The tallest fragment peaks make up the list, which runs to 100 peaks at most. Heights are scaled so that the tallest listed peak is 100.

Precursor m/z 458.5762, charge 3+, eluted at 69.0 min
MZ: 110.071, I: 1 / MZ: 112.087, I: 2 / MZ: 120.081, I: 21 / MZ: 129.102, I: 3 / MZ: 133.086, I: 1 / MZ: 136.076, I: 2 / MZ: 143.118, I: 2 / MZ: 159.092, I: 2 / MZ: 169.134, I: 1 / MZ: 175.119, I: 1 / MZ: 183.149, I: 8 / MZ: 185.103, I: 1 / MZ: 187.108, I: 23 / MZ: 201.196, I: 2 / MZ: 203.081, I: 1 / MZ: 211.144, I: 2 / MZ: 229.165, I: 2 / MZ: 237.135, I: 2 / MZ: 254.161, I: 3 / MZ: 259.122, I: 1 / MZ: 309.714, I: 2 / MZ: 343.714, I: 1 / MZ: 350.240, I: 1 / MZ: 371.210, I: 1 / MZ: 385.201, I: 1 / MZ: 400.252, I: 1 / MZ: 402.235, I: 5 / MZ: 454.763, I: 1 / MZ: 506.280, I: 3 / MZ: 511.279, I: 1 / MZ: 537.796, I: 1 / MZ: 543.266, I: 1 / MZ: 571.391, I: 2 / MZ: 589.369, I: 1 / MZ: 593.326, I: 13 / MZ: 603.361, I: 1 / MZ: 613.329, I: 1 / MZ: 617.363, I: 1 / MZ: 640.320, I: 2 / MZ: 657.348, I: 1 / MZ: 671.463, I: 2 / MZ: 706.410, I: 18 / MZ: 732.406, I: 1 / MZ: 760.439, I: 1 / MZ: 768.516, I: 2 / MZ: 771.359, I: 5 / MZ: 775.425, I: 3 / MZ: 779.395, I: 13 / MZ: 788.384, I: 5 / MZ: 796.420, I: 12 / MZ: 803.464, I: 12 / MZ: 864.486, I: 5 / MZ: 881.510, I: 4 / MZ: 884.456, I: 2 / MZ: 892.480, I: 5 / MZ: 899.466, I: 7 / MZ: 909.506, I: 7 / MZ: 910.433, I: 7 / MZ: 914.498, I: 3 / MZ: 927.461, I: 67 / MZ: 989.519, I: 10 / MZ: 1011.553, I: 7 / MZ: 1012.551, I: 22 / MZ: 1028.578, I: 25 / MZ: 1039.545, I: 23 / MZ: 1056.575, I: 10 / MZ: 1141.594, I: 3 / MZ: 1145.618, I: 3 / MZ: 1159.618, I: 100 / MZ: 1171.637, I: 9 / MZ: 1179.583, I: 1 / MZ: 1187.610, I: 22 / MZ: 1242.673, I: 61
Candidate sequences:
1. MPRWAERLFPA (0.99)
PTMs: none
Molecular formula: C64H96N18O14S
Theoretical neutral mass: 1372.7074 Da
Precursor error: -0.5 ppm
Intensity explained: 58%
Cleavages seen: 7 of 10
Stretches of unproven order: W4-A5, L8-F9, P10-A11
Assigned peaks:
1159.62,a9
927.46,b7
1242.67,y10
187.11,y2
1187.61,b9
120.08,immonium F
796.42,int. PRWAER
989.52,y8
910.43,b7-NH3
899.47,a7
771.36,b6
1145.62,y9
112.09,immonium R-NH3
640.32,int. PRWAE
159.09,immonium W
543.27,int. RWAE
732.41,y6
385.20,b3
603.36,y5
613.33,y10-NH3²⁺
511.28,int. PRWA

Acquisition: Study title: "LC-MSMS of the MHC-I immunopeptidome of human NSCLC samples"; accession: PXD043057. This sample is of Homo sapiens origin. Sample conditions: material: lung tumor tissue; clinical group: non-small cell lung carcinoma; extract: MHC class I immunoprecipitation (W6/32), eluted peptides. Prep note: protease digestion skipped. Measurements were performed with orbitrap as the instrument.